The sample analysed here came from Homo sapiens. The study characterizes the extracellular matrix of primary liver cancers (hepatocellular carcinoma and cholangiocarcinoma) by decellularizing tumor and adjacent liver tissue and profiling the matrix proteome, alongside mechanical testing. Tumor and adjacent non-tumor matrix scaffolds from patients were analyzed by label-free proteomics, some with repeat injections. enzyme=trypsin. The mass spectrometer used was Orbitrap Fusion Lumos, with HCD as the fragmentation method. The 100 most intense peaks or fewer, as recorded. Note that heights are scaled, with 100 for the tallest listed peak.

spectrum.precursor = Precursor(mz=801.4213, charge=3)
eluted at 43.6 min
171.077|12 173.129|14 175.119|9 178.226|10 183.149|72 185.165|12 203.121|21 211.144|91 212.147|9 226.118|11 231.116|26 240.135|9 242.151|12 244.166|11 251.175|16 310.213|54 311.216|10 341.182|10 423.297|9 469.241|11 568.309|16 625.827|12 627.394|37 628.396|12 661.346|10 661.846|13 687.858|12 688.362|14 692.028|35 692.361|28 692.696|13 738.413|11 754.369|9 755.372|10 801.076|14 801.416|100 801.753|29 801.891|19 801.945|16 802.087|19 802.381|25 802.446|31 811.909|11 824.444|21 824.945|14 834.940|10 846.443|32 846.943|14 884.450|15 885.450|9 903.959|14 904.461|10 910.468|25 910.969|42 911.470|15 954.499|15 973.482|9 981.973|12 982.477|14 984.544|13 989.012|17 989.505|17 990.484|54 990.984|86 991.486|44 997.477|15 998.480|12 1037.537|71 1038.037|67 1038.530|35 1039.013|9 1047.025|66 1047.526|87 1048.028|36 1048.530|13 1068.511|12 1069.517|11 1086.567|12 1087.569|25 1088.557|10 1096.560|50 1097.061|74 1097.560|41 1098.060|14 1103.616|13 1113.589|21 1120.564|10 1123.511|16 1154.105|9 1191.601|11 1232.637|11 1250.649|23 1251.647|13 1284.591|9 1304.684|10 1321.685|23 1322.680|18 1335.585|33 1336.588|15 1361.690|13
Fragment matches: [(244.17, "y2+"), (627.39, "y5+"), (984.54, "y8+"), (1113.59, "y9+"), (1250.65, "y10+"), (625.83, "y10++"), (1321.69, "y11+"), (661.35, "y11++"), (824.44, "y14++"), (910.47, "y16++"), (990.48, "y17++"), (1047.03, "y18++"), (1096.56, "y19++"), (211.14, "b2+"), (310.21, "b3+"), (423.30, "b4+"), (755.37, "b7+"), (341.18, "y3-NH3+"), (1232.64, "y10-H2O+"), (981.97, "y17-NH3++"), (183.15, "a2+"), (801.42, "parent+++"), (212.15, "b2+ 13C"), (311.22, "b3+ 13C"), (628.40, "y5+ 13C"), (661.85, "y11++ 13C"), (801.75, "parent+++ 13C"), (802.09, "parent+++ 13C2"), (824.95, "y14++ 13C"), (910.97, "y16++ 13C"), (911.47, "y16++ 13C2"), (982.48, "y17-NH3++ 13C"), (990.98, "y17++ 13C"), (991.49, "y17++ 13C2"), (1047.53, "y18++ 13C"), (1048.03, "y18++ 13C2"), (1048.53, "y18++ 13C3"), (1097.06, "y19++ 13C"), (1097.56, "y19++ 13C2"), (1098.06, "y19++ 13C3"), (1251.65, "y10+ 13C"), (1322.68, "y11+ 13C")]
Suggested sequence: PLVLC(cam)GDLNVAHEEIDLRNPK
Probability: 99%
Mods: carbamidomethylation on C5 | Monoisotopic mass: 2401.2424 Da | Bonds covered: 11 of 20 | Protein: DNA repair nuclease/redox regulator APEX1 (APEX1, P27695) | Protein positions: 204-224 | Measured neutral mass: 2401.242 Da | Order not shown by the fragments: P1-L2, G6-D7, L8-V10, E14-D16, L17-N19, P20-K21